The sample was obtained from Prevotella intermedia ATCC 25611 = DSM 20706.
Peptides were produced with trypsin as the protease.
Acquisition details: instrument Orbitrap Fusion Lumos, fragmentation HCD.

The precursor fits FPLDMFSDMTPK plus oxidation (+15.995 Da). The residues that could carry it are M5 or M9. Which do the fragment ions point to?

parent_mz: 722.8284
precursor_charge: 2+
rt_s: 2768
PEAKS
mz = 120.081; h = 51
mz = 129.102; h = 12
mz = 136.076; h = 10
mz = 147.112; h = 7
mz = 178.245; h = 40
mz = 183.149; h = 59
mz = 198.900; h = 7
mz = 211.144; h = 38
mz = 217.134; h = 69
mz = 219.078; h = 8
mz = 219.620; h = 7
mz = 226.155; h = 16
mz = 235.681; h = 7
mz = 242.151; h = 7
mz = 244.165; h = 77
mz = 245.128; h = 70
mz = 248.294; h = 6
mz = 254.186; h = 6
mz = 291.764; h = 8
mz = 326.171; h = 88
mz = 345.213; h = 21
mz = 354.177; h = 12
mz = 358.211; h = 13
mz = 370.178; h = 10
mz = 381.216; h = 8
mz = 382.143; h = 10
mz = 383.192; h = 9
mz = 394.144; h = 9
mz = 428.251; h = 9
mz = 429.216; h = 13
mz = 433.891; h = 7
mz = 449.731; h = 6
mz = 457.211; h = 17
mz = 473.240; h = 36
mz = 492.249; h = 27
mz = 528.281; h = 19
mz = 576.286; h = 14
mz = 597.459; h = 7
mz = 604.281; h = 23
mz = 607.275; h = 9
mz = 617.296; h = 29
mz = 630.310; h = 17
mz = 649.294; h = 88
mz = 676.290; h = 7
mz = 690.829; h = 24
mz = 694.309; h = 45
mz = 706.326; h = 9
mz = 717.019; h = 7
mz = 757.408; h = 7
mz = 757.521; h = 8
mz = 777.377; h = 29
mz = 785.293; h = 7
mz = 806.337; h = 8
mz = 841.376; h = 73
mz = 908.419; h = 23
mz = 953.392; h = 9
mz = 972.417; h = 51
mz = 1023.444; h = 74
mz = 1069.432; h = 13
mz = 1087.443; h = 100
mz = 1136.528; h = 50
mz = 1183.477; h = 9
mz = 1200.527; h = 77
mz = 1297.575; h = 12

Modification at M9 explains y4 at 492.249, y6 at 694.309 and y7 at 841.376; modification at M5 does not. The location is M9: FPLDMFSDM(ox)TPK.

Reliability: 99%
Labelled peaks: 147.112 -> y1, 244.165 -> y2, 345.213 -> y3, 492.249 -> y4, 607.275 -> y5, 694.309 -> y6, 841.376 -> y7, 972.417 -> y8, 1087.443 -> y9, 1200.527 -> y10, 1297.575 -> y11, 649.294 -> y11 2+, 245.128 -> b2, 358.211 -> b3, 473.240 -> b4, 604.281 -> b5, 129.102 -> y1-H2O, 226.155 -> y2-H2O, 428.251 -> y4-CH4SO, 630.310 -> y6-CH4SO, 777.377 -> y7-CH4SO, 908.419 -> y8-CH4SO, 1023.444 -> y9-CH4SO, 1069.432 -> y9-H2O, 1136.528 -> y10-CH4SO, 617.296 -> y11-CH4SO 2+, 1183.477 -> b10-H2O, 217.134 -> a2, 576.286 -> a5, 690.829 -> p-CH4SO 2+, 183.149 -> internal PL-CO, 211.144 -> internal PL, 326.171 -> internal PLD, 394.144 -> internal DMF, 457.211 -> internal PLDM, 120.081 -> imm. F